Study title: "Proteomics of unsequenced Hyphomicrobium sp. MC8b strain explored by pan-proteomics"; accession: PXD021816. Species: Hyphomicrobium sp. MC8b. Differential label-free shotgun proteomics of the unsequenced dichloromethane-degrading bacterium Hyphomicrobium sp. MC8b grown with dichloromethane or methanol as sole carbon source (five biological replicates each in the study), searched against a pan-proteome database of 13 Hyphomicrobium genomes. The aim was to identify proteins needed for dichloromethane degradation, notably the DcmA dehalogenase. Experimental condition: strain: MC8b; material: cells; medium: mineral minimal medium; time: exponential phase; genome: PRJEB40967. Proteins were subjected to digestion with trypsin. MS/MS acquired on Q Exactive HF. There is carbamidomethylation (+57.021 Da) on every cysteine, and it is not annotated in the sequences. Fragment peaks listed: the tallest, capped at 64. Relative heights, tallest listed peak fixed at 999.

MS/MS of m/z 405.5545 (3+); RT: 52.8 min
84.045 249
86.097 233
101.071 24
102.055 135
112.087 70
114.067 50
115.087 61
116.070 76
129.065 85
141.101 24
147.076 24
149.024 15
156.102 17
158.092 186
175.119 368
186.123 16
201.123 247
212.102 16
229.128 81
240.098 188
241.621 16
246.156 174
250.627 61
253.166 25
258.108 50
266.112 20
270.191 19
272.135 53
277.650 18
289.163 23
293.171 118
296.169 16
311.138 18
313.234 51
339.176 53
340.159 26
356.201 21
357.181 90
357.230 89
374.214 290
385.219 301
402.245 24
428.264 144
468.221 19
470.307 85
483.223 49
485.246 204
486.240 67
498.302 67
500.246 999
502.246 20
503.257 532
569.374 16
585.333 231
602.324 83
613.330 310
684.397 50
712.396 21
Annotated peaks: imm E-H2O at 84.045; imm L/I at 86.097; imm Q at 101.071; imm E at 102.055; imm R-NH3 at 112.087; y1-NH3 at 158.092; y1 at 175.119; a2 at 201.123; y2-NH3 at 229.128; int. EQ-H2O at 240.098; b4-H2O^2 at 241.621; y2 at 246.156; b4^2 at 250.627; int. EQ at 258.108; int. LR at 270.191; int. RD at 272.135; y3-H2O at 356.201; y3 at 374.214; b3 at 385.219; b4-NH3 at 483.223; y4-H2O at 485.246; int. LRDI at 498.302; b4 at 500.246; y4 at 503.257; a5 at 585.333; y5 at 602.324; b5 at 613.330; b6 at 712.396
Top candidate: DLRDIVEQAR
Conf.: firm, 98%
Modified residues: none
Elemental formula: C50H87N17O18
Mass error: +0.1 ppm
Cleavages seen: 7 of 9
Protein match: DNA gyrase subunit B (gyrB, N0AYI5)
Neutral mass: 1213.642 Da
Order not shown by the fragments: D1-R3